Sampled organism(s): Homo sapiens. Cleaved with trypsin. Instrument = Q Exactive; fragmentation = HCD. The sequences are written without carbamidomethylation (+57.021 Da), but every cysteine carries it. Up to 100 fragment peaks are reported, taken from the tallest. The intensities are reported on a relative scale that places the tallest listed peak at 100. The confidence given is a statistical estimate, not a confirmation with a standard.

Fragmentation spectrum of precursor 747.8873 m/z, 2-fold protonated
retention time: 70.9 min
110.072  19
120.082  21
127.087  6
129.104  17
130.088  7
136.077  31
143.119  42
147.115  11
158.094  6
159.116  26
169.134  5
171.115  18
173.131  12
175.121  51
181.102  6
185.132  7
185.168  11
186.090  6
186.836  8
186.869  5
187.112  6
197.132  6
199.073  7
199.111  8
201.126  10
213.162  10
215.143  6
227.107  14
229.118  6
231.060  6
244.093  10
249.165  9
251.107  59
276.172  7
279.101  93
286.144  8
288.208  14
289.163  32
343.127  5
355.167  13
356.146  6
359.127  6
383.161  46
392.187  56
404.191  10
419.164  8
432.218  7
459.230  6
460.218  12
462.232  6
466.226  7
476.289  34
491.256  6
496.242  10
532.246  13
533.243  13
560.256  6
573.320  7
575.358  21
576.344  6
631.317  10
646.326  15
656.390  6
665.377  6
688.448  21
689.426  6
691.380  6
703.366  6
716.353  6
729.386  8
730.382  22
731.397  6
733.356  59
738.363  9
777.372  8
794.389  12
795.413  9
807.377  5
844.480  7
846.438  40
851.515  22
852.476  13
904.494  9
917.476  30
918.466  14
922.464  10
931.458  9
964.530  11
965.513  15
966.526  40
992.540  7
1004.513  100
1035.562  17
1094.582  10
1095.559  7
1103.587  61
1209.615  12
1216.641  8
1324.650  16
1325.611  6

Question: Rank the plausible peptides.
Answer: GIDDQDYLVSLTR
Certainty: almost certain, 99%

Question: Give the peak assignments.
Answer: imm. Y at 136.077; a2 at 143.119; y1-17 at 158.094; b2 at 171.115; y1 at 175.121; y2 at 276.172; b3 at 286.144; b4-18 at 383.161; internal DYL at 392.187; y4 at 476.289; internal DYLV at 491.256; y5 at 575.358; y6 at 688.448; y7 at 851.515; y8 at 966.526; y9 at 1094.582; y10 at 1209.615; y11 at 1324.650

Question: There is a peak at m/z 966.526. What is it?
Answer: The ion at m/z 966.526 is y8, corresponding to the last 8 residues (DYLVSLTR), charge 1+.

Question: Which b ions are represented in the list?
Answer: b2 and b3.

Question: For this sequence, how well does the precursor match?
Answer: Calc. m/z 747.8754, error +16.0 ppm.

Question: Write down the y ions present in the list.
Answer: y1, y2, y4, y5, y6, y7, y8, y9, y10 and y11.